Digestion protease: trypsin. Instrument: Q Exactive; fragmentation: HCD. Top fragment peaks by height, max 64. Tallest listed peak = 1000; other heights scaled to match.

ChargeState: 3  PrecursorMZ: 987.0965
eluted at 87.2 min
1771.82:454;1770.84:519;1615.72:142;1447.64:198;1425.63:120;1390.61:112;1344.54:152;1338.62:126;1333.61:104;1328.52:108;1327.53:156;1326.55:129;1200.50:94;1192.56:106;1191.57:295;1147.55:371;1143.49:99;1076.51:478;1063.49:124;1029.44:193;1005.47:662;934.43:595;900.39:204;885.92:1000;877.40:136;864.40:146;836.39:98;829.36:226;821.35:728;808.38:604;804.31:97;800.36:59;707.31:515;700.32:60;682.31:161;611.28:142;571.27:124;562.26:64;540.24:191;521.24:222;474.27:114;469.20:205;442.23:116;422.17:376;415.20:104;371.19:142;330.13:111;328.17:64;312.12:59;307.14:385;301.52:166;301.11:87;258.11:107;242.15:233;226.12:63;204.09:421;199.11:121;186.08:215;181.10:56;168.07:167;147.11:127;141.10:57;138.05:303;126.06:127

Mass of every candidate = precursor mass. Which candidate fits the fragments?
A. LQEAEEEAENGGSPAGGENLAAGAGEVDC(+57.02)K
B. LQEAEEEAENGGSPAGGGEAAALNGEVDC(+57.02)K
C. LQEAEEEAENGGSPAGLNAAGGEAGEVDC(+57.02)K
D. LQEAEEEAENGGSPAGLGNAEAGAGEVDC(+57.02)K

LQEAEEEAENGGSPAGGGEAAALNGEVDC(+57.02)K, option B.

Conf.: 99%
Annotation: 821.35 = y7, 1005.47 = y9, 808.38 = y17++, 934.43 = y8, 707.31 = y6, 1076.51 = y10, 307.14 = y2, 422.17 = y3, 1147.55 = y11, 242.15 = b2, 829.36 = b7, 521.24 = y4, 469.20 = int PAGGGE, 900.39 = b8, 1447.64 = y15, 1029.44 = b9, 682.31 = b6-H2O, 1327.53 = b13-NH3, 1344.54 = b13, 1615.72 = y17, 371.19 = b3, 1326.55 = b13-H2O, 147.11 = y1, 571.27 = b5, 442.23 = b4, 1390.61 = y14, 330.13 = int EAE, 258.11 = int QE, 1333.61 = y13, 1143.49 = b10, 1200.50 = b11, 301.11 = int ENG, 226.12 = int PAG, 700.32 = b6, 312.12 = int EAE-H2O